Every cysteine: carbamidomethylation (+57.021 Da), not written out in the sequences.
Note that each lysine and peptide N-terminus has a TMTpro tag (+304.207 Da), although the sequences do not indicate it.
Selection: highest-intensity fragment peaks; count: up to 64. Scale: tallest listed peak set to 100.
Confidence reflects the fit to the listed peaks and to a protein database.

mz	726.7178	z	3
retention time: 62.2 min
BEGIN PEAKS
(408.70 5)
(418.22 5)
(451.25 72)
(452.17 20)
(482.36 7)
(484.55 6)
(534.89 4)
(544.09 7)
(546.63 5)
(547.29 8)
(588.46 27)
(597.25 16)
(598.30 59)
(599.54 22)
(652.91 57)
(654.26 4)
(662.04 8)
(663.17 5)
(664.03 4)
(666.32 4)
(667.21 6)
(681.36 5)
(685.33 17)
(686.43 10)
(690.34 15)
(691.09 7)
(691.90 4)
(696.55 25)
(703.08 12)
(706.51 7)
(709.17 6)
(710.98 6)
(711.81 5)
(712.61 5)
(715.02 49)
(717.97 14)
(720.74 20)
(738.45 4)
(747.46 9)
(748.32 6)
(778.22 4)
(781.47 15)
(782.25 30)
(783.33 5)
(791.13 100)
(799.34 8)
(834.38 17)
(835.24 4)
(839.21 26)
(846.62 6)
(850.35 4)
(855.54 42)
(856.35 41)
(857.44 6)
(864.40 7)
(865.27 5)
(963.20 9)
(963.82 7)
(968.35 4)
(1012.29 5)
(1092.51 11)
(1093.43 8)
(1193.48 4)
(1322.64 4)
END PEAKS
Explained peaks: 418.22 b1, 451.25 y1, 452.17 y1 M+1, 547.29 b7²⁺, 588.46 b8-H2O²⁺, 597.25 b8²⁺, 598.30 y2, 652.91 b9-H2O²⁺, 681.36 b10-H2O²⁺, 685.33 y3, 690.34 b10²⁺, 720.74 precursor-H2O³⁺, 747.46 b11²⁺, 781.47 y4-H2O, 791.13 b12²⁺, 799.34 y4, 834.38 b5, 835.24 b5 M+1, 855.54 b13-H2O²⁺, 864.40 b13²⁺, 1092.51 b7, 1093.43 b7 M+1, 1193.48 b8, 1322.64 b9
Match: LSETVEETEGNSFK (99%)
Mods: only the fixed ones
Matched intensity: 58%
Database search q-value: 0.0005
Species: Homo sapiens
Residues whose order the peaks leave open: S2-V5

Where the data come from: Taxonomy: Homo sapiens. Protease used: trypsin. Fragmentation by CID; spectra measured on Orbitrap Fusion Lumos. Fragment tolerance: 0.5 m/z.